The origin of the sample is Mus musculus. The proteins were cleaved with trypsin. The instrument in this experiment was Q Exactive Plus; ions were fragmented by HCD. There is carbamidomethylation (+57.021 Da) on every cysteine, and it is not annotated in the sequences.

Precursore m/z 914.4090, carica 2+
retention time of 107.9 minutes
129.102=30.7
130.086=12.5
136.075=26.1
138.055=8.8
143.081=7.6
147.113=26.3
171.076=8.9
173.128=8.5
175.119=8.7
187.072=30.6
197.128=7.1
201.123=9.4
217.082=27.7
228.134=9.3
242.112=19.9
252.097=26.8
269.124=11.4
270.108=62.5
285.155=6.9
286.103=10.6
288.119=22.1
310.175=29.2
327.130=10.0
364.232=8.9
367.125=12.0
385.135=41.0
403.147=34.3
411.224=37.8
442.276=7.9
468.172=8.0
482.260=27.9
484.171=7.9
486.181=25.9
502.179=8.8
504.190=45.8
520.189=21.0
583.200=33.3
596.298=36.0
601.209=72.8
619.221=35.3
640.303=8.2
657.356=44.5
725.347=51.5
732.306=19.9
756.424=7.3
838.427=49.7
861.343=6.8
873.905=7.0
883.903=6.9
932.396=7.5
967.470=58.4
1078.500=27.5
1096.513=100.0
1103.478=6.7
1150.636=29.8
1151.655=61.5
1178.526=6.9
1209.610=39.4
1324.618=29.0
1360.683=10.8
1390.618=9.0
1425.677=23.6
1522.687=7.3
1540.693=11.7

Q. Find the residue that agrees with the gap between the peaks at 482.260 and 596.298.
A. The gap is 114.038, which matches asparagine (N), residue mass 114.043.

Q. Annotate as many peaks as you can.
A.
y9: 1096.513
b6-H2O: 601.209
b3-H2O: 270.108
y8: 967.470
y6: 725.347
y7: 838.427
b5: 504.190
b4-H2O: 385.135
y10: 1209.610
y3: 411.224
y5: 596.298
b6: 619.221
b4: 403.147
y1-H2O: 129.102
b2: 187.072
y2: 310.175
y11: 1324.618
y4: 482.260
int TD: 217.082
y9-H2O: 1078.500
y1: 147.113
immonium Y: 136.075
b5-H2O: 486.181
y12: 1425.677
b3: 288.119
b7: 732.306
y1-NH3: 130.086
y13: 1540.693
y13-H2O: 1522.687
b8: 861.343
b10: 1103.478

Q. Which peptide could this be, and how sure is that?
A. (ac)-GSTDTDIEELENATYK
Match probability: 0.99
Lower-ranked matches: nothing close

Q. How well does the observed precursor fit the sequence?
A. The calculated m/z equals 914.4102; accordingly, the error equals -1.3 ppm.